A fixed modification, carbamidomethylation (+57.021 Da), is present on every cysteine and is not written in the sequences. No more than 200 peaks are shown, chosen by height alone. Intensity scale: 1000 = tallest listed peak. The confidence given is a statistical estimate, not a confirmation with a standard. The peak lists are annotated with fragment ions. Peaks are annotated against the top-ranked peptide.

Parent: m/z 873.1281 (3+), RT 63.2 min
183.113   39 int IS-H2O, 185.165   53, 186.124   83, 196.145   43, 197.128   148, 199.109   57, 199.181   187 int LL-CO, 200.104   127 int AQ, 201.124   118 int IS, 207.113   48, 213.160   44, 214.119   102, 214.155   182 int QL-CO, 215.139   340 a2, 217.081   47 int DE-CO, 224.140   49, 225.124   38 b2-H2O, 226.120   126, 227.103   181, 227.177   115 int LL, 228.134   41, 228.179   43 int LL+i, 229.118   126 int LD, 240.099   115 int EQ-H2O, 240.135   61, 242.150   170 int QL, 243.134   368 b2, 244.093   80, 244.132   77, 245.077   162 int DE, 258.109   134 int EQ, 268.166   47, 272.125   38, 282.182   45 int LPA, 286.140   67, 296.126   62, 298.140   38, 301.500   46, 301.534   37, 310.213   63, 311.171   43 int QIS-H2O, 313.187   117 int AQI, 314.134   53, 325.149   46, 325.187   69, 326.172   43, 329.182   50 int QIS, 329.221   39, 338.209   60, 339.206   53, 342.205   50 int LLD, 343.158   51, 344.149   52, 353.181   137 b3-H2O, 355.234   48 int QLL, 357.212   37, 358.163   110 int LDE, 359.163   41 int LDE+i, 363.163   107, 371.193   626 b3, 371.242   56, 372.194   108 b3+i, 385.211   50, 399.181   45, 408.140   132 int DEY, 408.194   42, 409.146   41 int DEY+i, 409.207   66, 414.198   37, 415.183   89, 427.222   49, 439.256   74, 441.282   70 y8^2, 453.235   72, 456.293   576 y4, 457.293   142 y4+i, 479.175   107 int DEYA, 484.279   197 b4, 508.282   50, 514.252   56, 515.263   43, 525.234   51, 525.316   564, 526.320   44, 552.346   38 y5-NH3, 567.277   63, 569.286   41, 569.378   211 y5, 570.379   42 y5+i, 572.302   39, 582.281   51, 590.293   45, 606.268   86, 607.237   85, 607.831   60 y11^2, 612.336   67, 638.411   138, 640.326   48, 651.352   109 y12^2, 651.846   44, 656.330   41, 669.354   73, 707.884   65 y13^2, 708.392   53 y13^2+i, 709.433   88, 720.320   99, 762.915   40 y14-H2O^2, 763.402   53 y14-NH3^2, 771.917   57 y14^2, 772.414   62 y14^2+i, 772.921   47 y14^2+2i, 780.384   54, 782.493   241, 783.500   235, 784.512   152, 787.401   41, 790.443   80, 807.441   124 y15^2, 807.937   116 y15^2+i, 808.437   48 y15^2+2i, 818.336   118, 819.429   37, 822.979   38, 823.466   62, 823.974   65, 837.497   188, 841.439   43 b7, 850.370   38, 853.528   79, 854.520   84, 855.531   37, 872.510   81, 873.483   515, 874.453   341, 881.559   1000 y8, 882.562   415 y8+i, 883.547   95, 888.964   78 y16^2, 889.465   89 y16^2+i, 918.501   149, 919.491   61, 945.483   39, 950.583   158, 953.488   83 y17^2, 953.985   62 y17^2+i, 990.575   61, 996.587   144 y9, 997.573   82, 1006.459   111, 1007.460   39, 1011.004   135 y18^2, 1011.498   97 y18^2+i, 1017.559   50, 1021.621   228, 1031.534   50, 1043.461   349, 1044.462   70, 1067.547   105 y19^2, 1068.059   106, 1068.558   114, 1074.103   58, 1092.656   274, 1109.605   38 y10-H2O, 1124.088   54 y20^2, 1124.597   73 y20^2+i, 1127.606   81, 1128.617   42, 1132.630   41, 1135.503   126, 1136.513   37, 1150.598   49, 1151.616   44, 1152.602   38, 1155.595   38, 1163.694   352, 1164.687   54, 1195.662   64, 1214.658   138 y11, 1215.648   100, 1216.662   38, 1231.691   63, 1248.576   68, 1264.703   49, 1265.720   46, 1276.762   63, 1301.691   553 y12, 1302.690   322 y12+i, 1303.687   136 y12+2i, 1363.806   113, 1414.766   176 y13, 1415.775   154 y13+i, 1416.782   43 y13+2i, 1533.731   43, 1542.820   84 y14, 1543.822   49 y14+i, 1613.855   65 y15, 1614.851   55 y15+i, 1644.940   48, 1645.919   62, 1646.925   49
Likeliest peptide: LEQLLDEYAQISSMDPSKLPAIR [0.99]
Monoisotopic mass: 2616.3469 Da; Mass error: +5.9 ppm; Matched intensity: 49%; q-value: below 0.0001; Organism: Streptomyces peucetius

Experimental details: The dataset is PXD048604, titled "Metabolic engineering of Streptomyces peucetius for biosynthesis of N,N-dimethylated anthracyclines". Derived from Streptomyces peucetius subsp. caesius. The protease used was trypsin. The fragmentation method was HCD, and the measurements were made on Q Exactive HF.